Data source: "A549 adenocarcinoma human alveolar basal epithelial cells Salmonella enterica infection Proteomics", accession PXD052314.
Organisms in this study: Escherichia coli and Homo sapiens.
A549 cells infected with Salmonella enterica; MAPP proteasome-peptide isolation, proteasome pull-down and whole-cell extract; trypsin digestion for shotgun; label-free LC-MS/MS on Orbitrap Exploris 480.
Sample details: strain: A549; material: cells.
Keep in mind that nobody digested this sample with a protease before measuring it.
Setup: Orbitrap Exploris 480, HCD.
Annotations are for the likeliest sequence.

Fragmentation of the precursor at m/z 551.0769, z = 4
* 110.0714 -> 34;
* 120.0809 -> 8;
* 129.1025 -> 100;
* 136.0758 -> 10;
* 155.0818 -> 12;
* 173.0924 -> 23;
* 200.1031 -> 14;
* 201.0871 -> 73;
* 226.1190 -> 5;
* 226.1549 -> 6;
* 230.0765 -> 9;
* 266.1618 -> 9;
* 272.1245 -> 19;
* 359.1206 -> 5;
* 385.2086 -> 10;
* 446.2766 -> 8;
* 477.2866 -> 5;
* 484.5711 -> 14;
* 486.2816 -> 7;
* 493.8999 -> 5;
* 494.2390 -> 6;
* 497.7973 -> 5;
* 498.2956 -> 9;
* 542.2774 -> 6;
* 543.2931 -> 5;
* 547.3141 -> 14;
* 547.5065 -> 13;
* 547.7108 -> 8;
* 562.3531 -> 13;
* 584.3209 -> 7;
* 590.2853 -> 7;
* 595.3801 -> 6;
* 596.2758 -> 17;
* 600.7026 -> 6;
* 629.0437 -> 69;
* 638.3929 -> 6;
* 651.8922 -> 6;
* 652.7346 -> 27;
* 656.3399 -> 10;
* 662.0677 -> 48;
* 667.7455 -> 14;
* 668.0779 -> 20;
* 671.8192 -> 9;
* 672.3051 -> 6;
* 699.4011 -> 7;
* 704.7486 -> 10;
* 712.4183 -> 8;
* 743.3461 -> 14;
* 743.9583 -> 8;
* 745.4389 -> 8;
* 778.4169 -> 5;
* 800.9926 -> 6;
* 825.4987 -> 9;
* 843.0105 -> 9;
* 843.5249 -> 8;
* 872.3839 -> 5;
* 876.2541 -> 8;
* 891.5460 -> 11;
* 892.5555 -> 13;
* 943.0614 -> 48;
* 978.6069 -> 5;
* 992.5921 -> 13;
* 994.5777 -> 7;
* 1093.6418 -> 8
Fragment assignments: 667.7455 y19 3+ | 201.0871 b2 +AE | 272.1245 b3 +A | 385.2086 b4 +L | 498.2956 b5 +I | 891.5460 b8 +KHK | 446.2766 b8 2+ | 651.8922 b12 2+ | 943.0614 b18 2+ | 629.0437 b18 3+ | 992.5921 b19 2+ +V | 662.0677 b19 3+ | 704.7486 b20 3+ +Q | 200.1031 y2-H2O | 745.4389 b7-H2O | 486.2816 b9-NH3 2+ | 173.0924 a2 | 226.1549 int. KP | 266.1618 int. KH | 110.0714 H immonium | 668.0779 y19 3+ 13C
Proposed peptides:
- AEALIKHKPSVKGRAQLGVQA | 0.90
Modified residues: none
Theoretical neutral mass: 2200.2804 Da
Mass error: -0.9 ppm
Bonds covered: 9 of 20
Taxon: Homo sapiens
Neutral mass: 2200.278 Da
Order not fixed by the main ion series: A1-E2, K6-K8, P9-K12, G13-G18